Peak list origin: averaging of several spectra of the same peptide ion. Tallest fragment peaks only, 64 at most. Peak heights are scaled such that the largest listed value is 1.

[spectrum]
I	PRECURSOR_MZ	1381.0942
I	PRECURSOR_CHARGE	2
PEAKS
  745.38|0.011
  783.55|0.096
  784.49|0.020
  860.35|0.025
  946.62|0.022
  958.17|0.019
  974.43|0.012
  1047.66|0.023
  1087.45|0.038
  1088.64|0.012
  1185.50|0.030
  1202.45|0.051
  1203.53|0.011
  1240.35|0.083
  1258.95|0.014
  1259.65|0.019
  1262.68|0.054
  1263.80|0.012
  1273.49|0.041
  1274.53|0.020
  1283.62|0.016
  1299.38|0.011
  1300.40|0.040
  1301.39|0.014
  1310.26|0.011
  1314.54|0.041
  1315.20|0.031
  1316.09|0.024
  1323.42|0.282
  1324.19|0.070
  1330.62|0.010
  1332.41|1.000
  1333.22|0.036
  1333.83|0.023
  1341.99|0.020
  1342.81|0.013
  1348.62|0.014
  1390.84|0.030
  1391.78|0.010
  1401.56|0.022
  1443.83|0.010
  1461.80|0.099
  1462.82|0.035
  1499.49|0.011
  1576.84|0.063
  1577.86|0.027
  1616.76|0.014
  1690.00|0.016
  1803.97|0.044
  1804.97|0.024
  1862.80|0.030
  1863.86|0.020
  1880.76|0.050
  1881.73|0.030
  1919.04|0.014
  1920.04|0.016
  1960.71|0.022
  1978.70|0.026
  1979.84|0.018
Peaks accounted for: y8 at 783.55, y9 at 946.62, y10 at 1047.66, y12 at 1262.68, y13 at 1333.83, y14 at 1390.84, y15 at 1461.80, y16 at 1576.84, y18 at 1803.97, y23 2+ at 1240.35, b9 at 1185.50, b10 at 1300.40, b17 at 1978.70, y15-H2O at 1443.83, b6-H3PO4 at 745.38, b7-H3PO4 at 860.35, b8-H3PO4 at 974.43, b9-H3PO4 at 1087.45, b10-H3PO4 at 1202.45, b11-H3PO4 at 1273.49, b12-H3PO4 at 1330.62, b13-H3PO4 at 1401.56, b15-H3PO4 at 1616.76, b17-H3PO4 at 1880.76, b17-H2O at 1960.71, precursor-H3PO4 2+ at 1332.41, y8 iso1 at 784.49, b9-H3PO4 iso1 at 1088.64, b10-H3PO4 iso1 at 1203.53, y12 iso1 at 1263.80, b11-H3PO4 iso1 at 1274.53, b10 iso1 at 1301.39, y14 iso1 at 1391.78, y15 iso1 at 1462.82, y16 iso1 at 1577.86, y18 iso1 at 1804.97, b17-H3PO4 iso1 at 1881.73, b17 iso1 at 1979.84
What it could be: {"S[Phospho]DHEMYDNIDAGASQTYPVQAGAIK": "99%"}
Modifications: phosphorylation on S1; Bond coverage: 10 of 24; Residues whose order the peaks leave open: S1-D2, H3-D7, N8-I9, S14-Q15, P18-K25

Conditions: The sample under study is from Plasmodium falciparum. Spectra were acquired by CID fragmentation. Fragment masses are of low resolution, good to about 0.5 m/z.